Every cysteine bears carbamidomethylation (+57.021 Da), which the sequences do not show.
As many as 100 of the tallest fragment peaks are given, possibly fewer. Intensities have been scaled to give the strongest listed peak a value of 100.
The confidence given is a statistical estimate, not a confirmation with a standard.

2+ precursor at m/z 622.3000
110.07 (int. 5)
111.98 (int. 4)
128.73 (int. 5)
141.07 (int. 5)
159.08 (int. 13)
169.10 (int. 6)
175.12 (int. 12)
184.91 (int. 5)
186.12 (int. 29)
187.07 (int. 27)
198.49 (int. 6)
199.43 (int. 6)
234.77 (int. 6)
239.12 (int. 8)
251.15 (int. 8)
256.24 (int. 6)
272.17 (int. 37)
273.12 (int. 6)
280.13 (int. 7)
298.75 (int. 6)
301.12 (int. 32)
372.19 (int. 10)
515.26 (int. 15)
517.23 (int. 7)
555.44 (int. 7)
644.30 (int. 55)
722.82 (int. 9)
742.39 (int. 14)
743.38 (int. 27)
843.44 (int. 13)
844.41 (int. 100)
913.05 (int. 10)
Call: GENVTVENQ[+0.9840]PR
Confidence: leaning
Other contenders: GENVTVEN[+0.9840]QPR, doubtful
Too few site-determining ions to place the modification firmly.
From protein: Exocyst complex component 4 (EXOC4, Q96A65)
Protein positions: 326-336
Taxon: Homo sapiens
Identified fragments for the first candidate: 159.08: a2, 175.12: y1, 187.07: b2, 272.17: y2, 273.12: a3, 301.12: b3, 372.19: y6^2, 515.26: y4, 644.30: y5, 743.38: y6, 844.41: y7

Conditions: The sample was taken from Homo sapiens. The proteins had been digested by trypsin. For these spectra the fragmentation method was HCD.